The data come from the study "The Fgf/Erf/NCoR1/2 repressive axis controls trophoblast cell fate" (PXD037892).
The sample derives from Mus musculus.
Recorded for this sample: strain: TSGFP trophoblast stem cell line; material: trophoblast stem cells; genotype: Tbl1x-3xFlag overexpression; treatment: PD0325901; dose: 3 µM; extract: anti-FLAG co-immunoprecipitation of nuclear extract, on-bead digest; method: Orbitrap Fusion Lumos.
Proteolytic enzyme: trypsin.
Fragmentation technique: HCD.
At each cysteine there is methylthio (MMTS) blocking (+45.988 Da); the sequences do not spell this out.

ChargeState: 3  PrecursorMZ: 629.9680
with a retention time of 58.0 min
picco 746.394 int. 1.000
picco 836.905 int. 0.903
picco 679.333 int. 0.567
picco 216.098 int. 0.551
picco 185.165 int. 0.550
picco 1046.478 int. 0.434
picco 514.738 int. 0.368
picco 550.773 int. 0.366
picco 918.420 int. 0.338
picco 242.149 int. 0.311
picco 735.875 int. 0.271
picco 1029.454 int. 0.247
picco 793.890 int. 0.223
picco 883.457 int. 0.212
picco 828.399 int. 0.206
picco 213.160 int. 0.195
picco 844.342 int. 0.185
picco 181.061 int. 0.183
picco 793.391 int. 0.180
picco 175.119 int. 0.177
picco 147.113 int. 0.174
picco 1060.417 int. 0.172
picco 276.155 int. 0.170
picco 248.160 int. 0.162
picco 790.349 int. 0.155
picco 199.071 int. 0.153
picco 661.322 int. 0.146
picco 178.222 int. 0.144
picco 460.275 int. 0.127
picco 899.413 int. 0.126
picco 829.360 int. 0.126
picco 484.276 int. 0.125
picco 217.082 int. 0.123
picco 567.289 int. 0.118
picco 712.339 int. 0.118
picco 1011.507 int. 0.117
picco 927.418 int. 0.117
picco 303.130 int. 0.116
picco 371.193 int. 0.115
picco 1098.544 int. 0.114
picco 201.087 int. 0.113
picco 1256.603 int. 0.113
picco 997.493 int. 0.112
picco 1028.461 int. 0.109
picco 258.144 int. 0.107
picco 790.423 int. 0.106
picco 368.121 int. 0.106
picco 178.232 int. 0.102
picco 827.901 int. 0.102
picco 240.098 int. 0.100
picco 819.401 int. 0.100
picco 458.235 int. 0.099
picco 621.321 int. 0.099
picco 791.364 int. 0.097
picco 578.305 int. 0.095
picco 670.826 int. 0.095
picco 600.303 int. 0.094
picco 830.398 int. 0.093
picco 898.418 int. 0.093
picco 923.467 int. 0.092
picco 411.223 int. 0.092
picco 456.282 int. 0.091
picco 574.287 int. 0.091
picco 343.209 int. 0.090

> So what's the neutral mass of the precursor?
Applying (m/z − 1.00728) × 3 yields 1886.882 Da.

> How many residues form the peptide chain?
It contains 17 residues.

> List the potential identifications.
SQSDLTGTTNHPAFQQR (almost certain)

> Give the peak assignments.
y6	746.394
y15 2+	836.905
y12 2+	679.333
b2	216.098
y13 2+	735.875
y14 2+ isotope	793.890
y7	883.457
y15-NH3 2+	828.399
y14 2+	793.391
y1	175.119
b2-NH3	199.071
b3	303.130
y9	1098.544
y11	1256.603
y8	997.493
y15-H2O 2+	827.901
y4	578.305
y12-NH3 2+	670.826
y10 2+	600.303
Likely co-fragmented peptide: VIQQESYTYK [z=2] - y1 147.113, b2 213.160, y3 411.223, y4 574.287, y5 661.322, y7 918.420, y8 1046.478